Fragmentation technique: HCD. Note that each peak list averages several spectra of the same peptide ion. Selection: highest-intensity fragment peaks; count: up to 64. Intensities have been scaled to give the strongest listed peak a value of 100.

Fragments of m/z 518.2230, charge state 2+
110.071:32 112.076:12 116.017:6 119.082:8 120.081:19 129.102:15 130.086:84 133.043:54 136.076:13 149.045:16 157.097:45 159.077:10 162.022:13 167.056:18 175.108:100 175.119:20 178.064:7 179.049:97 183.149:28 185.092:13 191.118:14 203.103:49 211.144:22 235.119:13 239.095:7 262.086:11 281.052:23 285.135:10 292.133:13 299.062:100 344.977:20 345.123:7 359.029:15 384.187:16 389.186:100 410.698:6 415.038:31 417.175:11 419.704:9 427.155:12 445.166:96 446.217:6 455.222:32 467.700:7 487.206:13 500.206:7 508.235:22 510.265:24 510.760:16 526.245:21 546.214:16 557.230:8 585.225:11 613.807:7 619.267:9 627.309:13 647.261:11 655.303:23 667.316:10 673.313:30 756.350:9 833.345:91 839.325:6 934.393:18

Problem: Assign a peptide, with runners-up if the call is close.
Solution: TTC(cam)FHPIC(cam) (99%)

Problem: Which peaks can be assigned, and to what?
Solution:
* 175.11 = a2
* 389.19 = y3
* 179.05 = y1
* 445.17 = int C(cam)FH
* 833.35 = y6
* 133.04 = imm. C(cam)
* 203.10 = b2
* 110.07 = imm. H
* 673.31 = y5
* 508.24 = y4-H2O
* 526.25 = y4
* 120.08 = imm. F
* 934.39 = y7
* 546.21 = int TC(cam)FH
* 185.09 = b2-H2O
* 292.13 = y2
* 647.26 = b5
* 417.18 = y6^2
* 619.27 = a5
* 467.70 = y7^2
* 345.12 = b3-H2O

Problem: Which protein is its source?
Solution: Keratin-associated protein 4-3 (KRTAP4-3, Q9BYR4), residues 182 to 189.

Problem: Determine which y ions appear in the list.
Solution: y1, y2, y3, y4, y5, y6 and y7.

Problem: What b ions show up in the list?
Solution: b2 and b5.